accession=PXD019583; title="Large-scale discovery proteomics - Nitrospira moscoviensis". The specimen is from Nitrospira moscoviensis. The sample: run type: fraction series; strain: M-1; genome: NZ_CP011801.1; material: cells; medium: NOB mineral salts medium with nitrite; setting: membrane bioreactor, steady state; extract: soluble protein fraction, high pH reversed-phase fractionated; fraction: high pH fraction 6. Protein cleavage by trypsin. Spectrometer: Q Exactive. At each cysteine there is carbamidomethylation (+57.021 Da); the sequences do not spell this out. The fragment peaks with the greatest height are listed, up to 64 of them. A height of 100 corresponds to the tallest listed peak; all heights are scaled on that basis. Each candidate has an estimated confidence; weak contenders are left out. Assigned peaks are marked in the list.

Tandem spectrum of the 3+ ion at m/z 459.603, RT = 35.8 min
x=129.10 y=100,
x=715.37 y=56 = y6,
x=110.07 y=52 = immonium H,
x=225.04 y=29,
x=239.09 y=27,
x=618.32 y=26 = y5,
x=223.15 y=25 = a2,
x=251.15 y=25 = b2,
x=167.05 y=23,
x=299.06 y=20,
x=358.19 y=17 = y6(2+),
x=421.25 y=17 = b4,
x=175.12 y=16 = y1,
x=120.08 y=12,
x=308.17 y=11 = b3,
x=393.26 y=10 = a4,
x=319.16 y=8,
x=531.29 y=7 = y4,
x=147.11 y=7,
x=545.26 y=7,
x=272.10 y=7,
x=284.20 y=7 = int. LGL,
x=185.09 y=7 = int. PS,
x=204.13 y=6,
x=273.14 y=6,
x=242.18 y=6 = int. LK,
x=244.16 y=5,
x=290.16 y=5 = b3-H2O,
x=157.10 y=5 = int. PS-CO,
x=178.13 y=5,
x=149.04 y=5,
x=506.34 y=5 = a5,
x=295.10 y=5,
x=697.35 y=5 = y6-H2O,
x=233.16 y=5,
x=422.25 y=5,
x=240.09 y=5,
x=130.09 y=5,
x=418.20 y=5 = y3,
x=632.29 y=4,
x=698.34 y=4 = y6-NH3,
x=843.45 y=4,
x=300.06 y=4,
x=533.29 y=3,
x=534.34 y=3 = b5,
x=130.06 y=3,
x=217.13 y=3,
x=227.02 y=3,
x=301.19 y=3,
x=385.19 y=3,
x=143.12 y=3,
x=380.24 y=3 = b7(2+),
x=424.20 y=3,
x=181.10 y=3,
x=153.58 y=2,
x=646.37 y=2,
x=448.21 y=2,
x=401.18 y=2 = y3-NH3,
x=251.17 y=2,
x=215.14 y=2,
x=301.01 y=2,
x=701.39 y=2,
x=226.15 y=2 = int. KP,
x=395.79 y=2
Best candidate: HLGLLKPSLNER
Confidence: confident, 99%
Cleavages seen: 9 of 11
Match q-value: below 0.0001
Source protein: Rieske domain-containing protein (NITMOv2_1647, A0A088N9K0)
Position in protein: 87-98
Species: Nitrospira moscoviensis
Order not fixed by the main ion series: H1-L2, N10-E11